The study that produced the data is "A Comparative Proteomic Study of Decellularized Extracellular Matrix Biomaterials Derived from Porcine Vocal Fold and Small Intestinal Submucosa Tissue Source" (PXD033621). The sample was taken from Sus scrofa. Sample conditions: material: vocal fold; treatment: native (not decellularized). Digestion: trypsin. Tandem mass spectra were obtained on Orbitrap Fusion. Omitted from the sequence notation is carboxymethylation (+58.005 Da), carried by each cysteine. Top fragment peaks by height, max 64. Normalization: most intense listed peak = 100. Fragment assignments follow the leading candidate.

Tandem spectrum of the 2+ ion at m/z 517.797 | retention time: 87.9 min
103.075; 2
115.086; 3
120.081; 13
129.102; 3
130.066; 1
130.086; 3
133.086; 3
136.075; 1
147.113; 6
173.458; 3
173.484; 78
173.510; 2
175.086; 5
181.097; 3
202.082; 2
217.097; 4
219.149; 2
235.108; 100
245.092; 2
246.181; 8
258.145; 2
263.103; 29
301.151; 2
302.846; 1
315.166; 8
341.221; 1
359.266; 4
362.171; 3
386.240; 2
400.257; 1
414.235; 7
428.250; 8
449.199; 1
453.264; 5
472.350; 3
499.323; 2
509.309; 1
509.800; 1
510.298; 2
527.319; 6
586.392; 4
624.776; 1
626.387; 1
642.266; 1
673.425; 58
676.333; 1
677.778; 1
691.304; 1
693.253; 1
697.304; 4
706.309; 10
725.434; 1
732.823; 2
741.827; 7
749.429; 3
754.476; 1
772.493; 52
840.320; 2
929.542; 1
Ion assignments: 147.113 [y1]; 246.181 [y2]; 359.266 [y3]; 472.350 [y4]; 586.392 [y5]; 673.425 [y6]; 772.493 [y7]; 263.103 [b2]; 362.171 [b3]; 449.199 [b4]; 676.333 [b6]; 129.102 [y1-18]; 130.086 [y1-17]; 754.476 [y7-18]; 245.092 [b2-18]; 235.108 [a2]; 202.082 [internal SN]; 301.151 [internal VSN]; 315.166 [internal SNL]; 341.221 [internal NLI]; 414.235 [internal VSNL]; 428.250 [internal SNLI]; 120.081 [imm. F]
Plausible peptides:
1. DFVSNLIVK (99%)
Elemental formula: C48H79N11O14; Share of listed intensity explained: 65%; Cleavages seen: 7 of 8; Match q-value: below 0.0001